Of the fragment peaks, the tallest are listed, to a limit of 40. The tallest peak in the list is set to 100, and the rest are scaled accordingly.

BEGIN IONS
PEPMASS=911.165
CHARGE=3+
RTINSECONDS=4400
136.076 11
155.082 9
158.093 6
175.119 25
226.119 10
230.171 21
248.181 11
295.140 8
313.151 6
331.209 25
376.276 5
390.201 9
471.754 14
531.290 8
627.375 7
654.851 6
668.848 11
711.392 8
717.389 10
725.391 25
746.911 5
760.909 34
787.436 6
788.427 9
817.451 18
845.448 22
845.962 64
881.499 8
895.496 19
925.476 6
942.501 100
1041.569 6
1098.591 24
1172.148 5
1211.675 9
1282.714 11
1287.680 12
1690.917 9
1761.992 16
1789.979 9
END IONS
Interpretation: [TMT6plex]-C[Carbamidomethyl]LNGLRETYLALGVPGASVAEGVR
Estimated confidence: high
PTMs: a TMT 6/10/11-plex tag on the N-terminus and carbamidomethylation on C1 | Elemental formula: C116[13C]4H200N33[15N]O36S | Monoisotopic mass: 2730.4690 Da | Intensity explained: 88% | Backbone bonds with an ion: 14 of 23 | Order not fixed by the main ion series: L2-L5, R6-Y9, S18-V19, A20-E21, G22-V23
Peak assignments: 175.12 y1, 331.21 y3, 531.29 y5, 717.39 y7, 788.43 y8, 845.45 y9, 942.50 y10, 471.75 y10 2+, 1041.57 y11, 1098.59 y12, 1211.68 y13, 1282.71 y14, 390.20 b1, 787.44 b5, 668.85 b9 2+, 725.39 b10 2+, 760.91 b11 2+, 817.45 b12 2+, 1690.92 b13, 845.96 b13 2+, 1789.98 b14, 895.50 b14 2+, 158.09 y1-NH3, 925.48 y10-NH3, 1761.99 a14, 155.08 int. PG, 226.12 int. PGA, 313.15 int. PGAS, 136.08 immonium Y, 230.17 intact tag

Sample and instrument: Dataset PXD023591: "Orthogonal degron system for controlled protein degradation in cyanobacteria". Sampled organism(s): Synechococcus elongatus PCC 7942 = FACHB-805. Acetone precipitation, TFE-assisted reduction/alkylation, trypsin/LysC digestion, C18 StageTip cleanup, TMT labelling and pooling; nanoLC C18 125-min gradient on Q Exactive HF-X, top-15 HCD DDA. Sample details: strain: PCC 7942; method: TMT labelling, nanoLC-MS/MS Q Exactive HF-X, HCD DDA; mixed conditions: uninduced, 2 h induced, 4 h induced degron system (3 replicates each). Digestion enzyme: trypsin.